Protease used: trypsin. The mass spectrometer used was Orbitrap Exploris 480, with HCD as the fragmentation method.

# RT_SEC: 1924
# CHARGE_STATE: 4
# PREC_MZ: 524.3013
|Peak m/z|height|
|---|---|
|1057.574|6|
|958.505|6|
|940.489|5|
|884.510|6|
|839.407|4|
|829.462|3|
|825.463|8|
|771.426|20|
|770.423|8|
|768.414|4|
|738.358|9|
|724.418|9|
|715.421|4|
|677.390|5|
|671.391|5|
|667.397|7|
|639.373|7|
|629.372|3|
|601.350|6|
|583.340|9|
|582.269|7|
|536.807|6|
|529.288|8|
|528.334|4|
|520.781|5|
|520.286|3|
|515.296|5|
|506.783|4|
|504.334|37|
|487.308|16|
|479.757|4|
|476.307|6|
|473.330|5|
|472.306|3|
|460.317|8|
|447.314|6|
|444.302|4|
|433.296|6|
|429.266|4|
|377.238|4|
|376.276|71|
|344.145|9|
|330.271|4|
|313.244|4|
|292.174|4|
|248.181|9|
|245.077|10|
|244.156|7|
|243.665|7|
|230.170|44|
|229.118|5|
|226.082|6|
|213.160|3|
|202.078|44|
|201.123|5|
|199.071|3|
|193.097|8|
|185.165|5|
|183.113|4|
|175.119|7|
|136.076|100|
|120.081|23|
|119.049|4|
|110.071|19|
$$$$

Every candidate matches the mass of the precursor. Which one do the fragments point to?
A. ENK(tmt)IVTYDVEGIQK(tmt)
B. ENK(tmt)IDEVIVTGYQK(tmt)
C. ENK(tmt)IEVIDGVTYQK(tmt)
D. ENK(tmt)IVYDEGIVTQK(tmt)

Selected: B, ENK(tmt)IDEVIVTGYQK(tmt). Totals of matched b and y ions: 3 for A, 11 for B, 5 for C and 3 for D.

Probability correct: 99%
Fragment matches:
m/z 136.076: imm Y
m/z 183.113: VT-H2O internal
m/z 185.165: VI-CO internal
m/z 201.123: VT internal
m/z 213.160: VI internal
m/z 226.082: b2-H2O
m/z 229.118: ID internal
m/z 230.170: cleaved tag
m/z 244.156: y2-NH3^2
m/z 245.077: DE internal
m/z 292.174: b3-H2O^2
m/z 344.145: DEV internal
m/z 376.276: y1
m/z 472.306: NK(tmt) internal
m/z 479.757: b6^2
m/z 487.308: y2-NH3
m/z 504.334: y2
m/z 520.286: b7-H2O^2
m/z 520.781: b7-NH3^2
m/z 529.288: b7^2
m/z 583.340: b3-H2O
m/z 601.350: b3
m/z 667.397: y3
m/z 715.421: K(tmt)IDE internal
m/z 724.418: y4
m/z 825.463: y5
m/z 829.462: b5
m/z 940.489: b6-H2O
m/z 958.505: b6
m/z 1057.574: b7